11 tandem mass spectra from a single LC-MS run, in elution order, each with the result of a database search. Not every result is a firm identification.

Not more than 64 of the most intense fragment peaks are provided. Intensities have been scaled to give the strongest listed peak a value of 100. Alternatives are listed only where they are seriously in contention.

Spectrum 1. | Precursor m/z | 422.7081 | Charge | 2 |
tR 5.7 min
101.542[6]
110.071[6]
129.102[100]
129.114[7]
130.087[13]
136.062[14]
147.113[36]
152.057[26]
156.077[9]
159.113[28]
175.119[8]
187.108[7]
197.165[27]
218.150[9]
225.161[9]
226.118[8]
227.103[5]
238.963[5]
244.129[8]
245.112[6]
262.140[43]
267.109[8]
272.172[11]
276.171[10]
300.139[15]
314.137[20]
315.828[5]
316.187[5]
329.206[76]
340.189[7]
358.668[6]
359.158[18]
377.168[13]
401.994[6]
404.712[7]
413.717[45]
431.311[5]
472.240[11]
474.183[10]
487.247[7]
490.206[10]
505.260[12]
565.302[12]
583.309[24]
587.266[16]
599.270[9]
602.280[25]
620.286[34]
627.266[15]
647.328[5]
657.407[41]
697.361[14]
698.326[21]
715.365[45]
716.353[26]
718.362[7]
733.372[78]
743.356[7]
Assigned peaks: none made
Assignment: unknown

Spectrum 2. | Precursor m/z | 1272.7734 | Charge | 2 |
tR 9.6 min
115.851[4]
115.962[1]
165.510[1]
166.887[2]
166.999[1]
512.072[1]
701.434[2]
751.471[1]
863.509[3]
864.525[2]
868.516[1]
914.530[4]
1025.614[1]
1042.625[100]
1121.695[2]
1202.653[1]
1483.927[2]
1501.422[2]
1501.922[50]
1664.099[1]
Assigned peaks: none made
Assignment: none found

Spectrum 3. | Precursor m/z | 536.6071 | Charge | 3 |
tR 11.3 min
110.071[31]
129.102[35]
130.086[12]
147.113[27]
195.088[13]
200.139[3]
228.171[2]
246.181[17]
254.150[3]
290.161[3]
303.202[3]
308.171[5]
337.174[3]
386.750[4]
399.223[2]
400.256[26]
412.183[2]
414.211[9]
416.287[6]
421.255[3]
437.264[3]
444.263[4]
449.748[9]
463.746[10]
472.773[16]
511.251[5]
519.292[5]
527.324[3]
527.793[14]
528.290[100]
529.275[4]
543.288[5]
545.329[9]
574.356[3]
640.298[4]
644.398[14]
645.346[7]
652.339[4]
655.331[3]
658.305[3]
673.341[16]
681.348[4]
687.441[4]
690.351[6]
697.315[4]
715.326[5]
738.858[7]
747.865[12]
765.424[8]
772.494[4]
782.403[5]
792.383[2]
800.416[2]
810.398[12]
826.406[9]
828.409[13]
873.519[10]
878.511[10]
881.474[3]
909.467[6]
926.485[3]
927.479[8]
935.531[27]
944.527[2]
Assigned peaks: none made
Assignment: no peptide assigned
Several fragments fit a peptide of similar m/z: EGDKVEGIVK (2+), giving y1+ 147.113, y2+ 246.181, y4+ 416.287, y5+ 545.329, y6+ 644.398, b6+ 658.305, b7+ 715.326, y7+ 772.494, b8+ 828.409, b9+ 927.479

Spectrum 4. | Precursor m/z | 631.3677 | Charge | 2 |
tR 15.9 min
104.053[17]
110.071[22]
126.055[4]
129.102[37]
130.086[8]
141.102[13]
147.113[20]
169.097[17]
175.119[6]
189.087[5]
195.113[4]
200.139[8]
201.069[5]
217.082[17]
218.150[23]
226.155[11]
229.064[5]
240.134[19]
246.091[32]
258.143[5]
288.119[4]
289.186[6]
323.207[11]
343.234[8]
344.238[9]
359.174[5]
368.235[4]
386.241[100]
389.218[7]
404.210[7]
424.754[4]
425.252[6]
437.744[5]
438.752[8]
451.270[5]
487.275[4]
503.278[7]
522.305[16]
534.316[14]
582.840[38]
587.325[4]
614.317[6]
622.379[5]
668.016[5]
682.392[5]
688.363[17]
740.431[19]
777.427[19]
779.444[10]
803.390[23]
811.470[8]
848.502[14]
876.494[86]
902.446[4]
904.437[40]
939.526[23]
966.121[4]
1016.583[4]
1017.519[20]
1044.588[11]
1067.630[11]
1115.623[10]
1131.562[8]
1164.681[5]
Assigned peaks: y1-H2O+ 129.102, y1-NH3+ 130.086, y1+ 147.113, b2-H2O+ 240.134, b2+ 258.143, b3-H2O+ 368.235, b3+ 386.241, y7++ 438.752, y6+ 779.444, y7+ 876.494, b9+ 1115.623
Assignment: K(+42.01)SKPAELYRK
Estimated confidence: 0.25
Other possibilities: -

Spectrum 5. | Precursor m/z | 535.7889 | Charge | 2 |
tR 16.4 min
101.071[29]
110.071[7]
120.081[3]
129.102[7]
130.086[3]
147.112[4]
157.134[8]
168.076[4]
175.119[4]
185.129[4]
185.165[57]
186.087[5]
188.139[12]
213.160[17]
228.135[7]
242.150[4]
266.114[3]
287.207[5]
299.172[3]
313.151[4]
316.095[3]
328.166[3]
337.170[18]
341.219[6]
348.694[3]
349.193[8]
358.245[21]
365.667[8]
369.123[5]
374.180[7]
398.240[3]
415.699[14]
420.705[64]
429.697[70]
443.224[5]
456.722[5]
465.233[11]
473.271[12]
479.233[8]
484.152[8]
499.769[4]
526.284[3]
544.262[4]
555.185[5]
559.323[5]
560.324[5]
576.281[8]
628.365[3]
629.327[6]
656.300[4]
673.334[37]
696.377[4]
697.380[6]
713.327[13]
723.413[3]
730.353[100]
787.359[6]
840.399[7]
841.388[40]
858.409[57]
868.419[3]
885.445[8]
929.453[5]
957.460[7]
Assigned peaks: imm. Q 101.071, y1+ 175.119, a2+ 185.165, b2+ 213.160, int VQ 228.135, b3+ 341.219, y8-H2O++ 420.705, y7-NH3+ 713.327, y7+ 730.353, y8-H2O+ 840.399, y8-NH3+ 841.388, y8+ 858.409
Assignment: LVQPDGSAQR
Estimated confidence: 0.25
Other possibilities: -

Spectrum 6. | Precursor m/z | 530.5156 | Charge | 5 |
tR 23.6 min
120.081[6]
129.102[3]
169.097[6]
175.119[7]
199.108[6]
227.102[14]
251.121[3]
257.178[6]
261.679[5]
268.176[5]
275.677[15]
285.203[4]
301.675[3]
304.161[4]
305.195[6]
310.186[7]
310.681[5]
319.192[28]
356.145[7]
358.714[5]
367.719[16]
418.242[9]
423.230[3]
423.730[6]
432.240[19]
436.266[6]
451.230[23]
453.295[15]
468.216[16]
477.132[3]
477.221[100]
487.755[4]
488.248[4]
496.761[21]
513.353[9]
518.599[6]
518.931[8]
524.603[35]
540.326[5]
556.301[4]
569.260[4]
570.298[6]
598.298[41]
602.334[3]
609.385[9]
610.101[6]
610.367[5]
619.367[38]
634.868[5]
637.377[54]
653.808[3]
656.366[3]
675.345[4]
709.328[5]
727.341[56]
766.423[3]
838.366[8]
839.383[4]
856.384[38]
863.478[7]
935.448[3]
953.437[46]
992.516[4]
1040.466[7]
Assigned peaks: none made
Assignment: no confident match
Several fragments fit a peptide of similar m/z: KRPAPSPEEFFER (3+), giving y1+ 175.119, b2+ 285.203, y2+ 304.161, y3+ 451.230, b4+ 453.295, y4+ 598.298, b6+ 637.377, y5+ 727.341, y6+ 856.384, b8+ 863.478, y7+ 953.437, b9+ 992.516, y8+ 1040.466

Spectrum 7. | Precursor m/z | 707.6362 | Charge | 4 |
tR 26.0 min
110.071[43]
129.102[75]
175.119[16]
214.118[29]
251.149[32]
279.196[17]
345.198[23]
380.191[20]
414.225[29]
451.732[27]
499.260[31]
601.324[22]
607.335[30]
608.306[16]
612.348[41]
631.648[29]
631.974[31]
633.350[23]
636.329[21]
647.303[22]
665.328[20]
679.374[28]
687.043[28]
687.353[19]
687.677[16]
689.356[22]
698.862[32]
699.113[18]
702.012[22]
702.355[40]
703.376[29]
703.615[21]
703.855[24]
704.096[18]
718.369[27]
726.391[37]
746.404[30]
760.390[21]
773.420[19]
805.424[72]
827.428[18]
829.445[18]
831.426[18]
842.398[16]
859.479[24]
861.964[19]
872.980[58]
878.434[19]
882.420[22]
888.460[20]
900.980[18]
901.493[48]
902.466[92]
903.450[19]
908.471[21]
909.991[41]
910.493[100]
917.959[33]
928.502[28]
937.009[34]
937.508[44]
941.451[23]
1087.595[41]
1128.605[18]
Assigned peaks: none made
Assignment: not identified

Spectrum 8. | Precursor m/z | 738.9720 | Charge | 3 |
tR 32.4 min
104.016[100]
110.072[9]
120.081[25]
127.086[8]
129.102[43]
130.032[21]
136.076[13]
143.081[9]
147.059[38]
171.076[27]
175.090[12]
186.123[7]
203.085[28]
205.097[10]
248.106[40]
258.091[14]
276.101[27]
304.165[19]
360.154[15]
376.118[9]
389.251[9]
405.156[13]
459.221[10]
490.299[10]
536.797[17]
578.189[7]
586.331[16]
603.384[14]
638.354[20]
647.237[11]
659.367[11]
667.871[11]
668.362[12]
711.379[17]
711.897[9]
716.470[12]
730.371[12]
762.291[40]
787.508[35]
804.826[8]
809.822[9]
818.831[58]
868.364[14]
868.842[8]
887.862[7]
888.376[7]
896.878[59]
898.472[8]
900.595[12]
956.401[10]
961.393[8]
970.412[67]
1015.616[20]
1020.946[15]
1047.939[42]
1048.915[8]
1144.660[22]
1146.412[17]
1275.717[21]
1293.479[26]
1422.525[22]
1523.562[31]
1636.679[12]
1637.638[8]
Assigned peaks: none made
Assignment: no confident match

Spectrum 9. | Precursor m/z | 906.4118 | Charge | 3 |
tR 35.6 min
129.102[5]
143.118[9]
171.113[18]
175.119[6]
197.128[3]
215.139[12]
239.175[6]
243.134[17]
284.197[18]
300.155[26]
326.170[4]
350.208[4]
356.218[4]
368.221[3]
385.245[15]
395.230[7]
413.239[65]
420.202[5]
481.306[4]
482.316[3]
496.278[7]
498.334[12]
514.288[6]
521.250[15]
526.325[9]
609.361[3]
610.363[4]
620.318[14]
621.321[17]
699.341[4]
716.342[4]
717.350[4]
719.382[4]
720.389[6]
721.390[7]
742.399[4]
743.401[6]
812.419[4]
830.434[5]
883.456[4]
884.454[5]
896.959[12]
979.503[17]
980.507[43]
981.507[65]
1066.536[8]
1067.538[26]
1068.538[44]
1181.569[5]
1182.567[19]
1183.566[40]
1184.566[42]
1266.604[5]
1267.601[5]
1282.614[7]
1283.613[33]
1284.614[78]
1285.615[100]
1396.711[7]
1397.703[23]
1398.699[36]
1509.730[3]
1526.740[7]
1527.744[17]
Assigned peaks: none made
Assignment: unidentified

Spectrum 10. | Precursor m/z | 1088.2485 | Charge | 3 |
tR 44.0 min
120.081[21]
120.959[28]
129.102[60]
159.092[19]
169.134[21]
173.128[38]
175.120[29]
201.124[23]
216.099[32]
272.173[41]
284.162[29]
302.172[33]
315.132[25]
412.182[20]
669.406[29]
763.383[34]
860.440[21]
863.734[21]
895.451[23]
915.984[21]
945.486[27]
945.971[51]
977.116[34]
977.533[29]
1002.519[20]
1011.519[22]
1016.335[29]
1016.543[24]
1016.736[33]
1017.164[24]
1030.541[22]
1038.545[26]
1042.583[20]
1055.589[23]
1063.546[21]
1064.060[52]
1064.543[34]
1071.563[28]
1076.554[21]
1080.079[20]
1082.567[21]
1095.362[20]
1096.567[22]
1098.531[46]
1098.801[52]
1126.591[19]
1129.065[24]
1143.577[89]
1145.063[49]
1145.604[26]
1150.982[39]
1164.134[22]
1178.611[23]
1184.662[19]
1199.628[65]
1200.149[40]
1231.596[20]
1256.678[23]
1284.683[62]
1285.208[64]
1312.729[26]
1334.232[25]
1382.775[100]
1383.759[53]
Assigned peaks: none made
Assignment: no confident match

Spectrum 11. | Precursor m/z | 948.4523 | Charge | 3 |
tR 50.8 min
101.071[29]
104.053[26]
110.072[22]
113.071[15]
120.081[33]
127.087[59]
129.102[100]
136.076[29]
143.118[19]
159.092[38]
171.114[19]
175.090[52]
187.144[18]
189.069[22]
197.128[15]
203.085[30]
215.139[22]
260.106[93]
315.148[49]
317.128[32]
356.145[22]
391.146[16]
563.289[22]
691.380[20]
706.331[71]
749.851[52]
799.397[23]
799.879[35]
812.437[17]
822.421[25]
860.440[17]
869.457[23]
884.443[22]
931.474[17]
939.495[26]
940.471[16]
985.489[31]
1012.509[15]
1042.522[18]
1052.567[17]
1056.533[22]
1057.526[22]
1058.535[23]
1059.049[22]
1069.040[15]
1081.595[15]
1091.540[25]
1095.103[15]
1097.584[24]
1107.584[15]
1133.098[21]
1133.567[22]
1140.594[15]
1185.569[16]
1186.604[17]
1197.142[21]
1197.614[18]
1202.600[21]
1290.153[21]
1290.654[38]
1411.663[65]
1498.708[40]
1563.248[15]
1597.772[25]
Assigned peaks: none made
Assignment: not identified

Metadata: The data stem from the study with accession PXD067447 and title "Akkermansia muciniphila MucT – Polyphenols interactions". Origin (species): Akkermansia muciniphila ATCC BAA-835. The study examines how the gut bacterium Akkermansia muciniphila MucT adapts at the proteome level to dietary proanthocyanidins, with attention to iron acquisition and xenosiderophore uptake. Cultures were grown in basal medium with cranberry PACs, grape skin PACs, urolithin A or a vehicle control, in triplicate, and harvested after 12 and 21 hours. Sample conditions: strain: MucT (ATCC BAA-835); material: cells; medium: basal medium; treatment: vehicle control; time: 12 h. The proteins were cleaved with trypsin. Run on Orbitrap Exploris 480, fragmented with HCD.